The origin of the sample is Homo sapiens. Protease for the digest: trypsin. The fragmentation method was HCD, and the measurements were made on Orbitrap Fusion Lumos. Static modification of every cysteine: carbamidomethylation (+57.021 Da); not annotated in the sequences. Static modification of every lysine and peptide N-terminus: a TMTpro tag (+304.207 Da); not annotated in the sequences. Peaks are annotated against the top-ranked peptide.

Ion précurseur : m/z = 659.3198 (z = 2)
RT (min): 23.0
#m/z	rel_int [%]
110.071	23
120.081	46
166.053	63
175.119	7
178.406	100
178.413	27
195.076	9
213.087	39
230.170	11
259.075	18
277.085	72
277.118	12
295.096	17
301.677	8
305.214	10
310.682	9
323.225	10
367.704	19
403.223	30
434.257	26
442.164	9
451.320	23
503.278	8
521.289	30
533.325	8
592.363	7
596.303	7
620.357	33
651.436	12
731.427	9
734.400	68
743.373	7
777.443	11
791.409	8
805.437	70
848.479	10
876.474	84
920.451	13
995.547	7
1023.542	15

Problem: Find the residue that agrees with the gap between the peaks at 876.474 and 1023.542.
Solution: The distance between the peaks is 147.068, which fits the residue mass of phenylalanine (F), 147.068.

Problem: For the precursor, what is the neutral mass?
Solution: Using (m/z − 1.00728) × 2, the mass is 1316.625 Da.

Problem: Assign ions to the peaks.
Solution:
876.474  b6
277.085  y2-H2O
805.437  b5
734.400  b4
166.053  y1
120.081  immonium F
620.357  b3
521.289  b2
434.257  b1
295.096  y2
1023.542  b7
277.118  int. FE
777.443  a5
848.479  a6
305.214  intact tag
442.164  y3
503.278  b2-H2O
995.547  a7
592.363  a3

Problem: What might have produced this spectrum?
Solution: ESVNAAFEM[+15.9949] (99%)

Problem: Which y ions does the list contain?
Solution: y1, y2 and y3.

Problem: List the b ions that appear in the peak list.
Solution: b1, b2, b3, b4, b5, b6 and b7.

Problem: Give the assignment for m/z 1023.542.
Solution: m/z 1023.542, ion b7, the first 7 residues (ESVNAAF), charge 1+.

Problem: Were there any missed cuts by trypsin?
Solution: No site was missed.